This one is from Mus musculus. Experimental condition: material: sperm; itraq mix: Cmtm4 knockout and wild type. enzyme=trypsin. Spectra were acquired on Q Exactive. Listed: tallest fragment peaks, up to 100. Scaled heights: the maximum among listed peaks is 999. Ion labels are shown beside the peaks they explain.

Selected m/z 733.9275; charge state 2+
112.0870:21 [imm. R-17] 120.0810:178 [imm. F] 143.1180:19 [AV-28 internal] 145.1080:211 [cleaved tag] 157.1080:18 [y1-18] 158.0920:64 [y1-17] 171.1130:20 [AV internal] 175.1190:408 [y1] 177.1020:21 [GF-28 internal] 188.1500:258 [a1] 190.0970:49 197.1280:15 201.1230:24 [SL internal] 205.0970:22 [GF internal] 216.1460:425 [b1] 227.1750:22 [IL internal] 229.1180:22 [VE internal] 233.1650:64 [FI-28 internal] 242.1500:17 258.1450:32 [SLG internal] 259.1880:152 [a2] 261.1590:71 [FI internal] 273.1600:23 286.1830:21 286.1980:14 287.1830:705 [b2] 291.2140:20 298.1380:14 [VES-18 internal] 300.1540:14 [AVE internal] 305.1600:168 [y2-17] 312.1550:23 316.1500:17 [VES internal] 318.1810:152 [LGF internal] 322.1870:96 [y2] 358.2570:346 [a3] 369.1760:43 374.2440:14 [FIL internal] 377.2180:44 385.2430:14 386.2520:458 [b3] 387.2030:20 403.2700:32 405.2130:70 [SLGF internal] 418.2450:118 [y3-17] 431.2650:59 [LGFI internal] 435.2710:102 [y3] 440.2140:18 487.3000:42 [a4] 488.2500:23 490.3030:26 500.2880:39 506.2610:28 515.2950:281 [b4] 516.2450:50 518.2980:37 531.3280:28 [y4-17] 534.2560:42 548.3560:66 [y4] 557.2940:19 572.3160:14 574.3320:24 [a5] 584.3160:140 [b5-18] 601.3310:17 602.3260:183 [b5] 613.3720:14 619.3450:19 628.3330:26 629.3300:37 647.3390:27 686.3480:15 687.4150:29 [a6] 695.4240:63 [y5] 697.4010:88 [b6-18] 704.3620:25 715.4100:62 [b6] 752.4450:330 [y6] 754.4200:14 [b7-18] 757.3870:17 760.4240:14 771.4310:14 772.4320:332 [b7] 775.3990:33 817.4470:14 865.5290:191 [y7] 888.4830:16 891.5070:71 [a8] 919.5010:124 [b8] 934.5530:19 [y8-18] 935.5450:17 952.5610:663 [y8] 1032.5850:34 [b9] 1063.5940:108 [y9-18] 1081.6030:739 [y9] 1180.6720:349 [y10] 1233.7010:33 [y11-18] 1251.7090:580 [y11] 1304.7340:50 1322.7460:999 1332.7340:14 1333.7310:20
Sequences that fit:
1. (itraq4)-AAVESLGFILFR, probability 99%
PTMs: an iTRAQ 4-plex tag on the N-terminus | Formula: C67[13C]3H111N16[15N]O17 | Mass error: -0.7 ppm | Explained intensity: 82% | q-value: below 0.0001 | Protein's organism: Mus musculus | Neutral mass: 1465.840 Da